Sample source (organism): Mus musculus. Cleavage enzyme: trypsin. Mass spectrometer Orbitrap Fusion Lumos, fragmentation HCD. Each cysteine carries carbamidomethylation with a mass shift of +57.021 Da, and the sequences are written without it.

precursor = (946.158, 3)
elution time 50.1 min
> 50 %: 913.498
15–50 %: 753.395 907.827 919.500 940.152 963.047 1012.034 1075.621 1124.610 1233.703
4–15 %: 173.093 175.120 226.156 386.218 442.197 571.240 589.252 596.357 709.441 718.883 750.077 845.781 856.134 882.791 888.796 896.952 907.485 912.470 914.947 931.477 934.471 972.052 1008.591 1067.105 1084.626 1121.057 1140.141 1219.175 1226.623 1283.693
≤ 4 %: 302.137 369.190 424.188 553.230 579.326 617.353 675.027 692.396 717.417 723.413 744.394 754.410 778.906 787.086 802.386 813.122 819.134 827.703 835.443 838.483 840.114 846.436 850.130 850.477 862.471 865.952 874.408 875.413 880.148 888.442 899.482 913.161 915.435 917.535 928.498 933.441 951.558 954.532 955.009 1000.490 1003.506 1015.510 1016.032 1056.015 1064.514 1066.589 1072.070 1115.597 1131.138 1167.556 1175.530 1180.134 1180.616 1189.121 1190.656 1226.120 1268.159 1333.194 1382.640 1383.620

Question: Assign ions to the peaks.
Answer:
y_1 +R: 175.120
y_3 +PN: 386.218
y_5 +PL: 596.357
y_6 +L: 709.441
y_7 +E: 838.483
y_8 +L: 951.558
y_9 +G: 1008.591
y_11 +PQ: 1233.703
y_11^2: 617.353
y_13^2 +RS[Phospho]: 778.906
y_14^2 +I: 835.443
y_16^2 +GA: 899.482
y_18^2 +PQ: 1012.034
y_20^2 +PK: 1124.610
y_21^2 +E: 1189.121
y_23^2 +GT: 1268.159
y_23^3: 845.781
y_24^3 +E: 888.796
y_25^3 +A: 912.470
b_2 +TA: 173.093
b_3 +E: 302.137
b_6 +GTE: 589.252
b_14^2: 718.883
b_15^2 +S[Phospho]: 802.386
b_17^2 +PQ: 914.947
b_20^2 +GLE: 1064.514
b_21^2 +L: 1121.057
b_23^2 +PL: 1226.120
y_3-NH3: 369.190
y_5-NH3: 579.326
y_18-H3PO4^2: 963.047
y_20-H3PO4^2: 1075.621
y_20-H2O^2: 1115.597
y_21-H3PO4^2: 1140.141
y_21-H2O^2: 1180.134
y_21-NH3^2: 1180.616
y_22-H3PO4^2: 1190.656
y_23-H3PO4^2: 1219.175
y_24-H3PO4^2: 1283.693
b_5-H2O: 442.197
b_6-H2O: 571.240
b_15-H3PO4^2: 753.395
b_17-H3PO4^2: 865.952
b_21-H3PO4^2: 1072.070
parent-H3PO4^3: 913.498
parent-H2O^3: 940.152
int(PK): 226.156
b_23^2+i: 1226.623

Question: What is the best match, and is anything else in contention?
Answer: TAEGTEPKPQGAIRS[Phospho]PQGLELPLPNR [very high]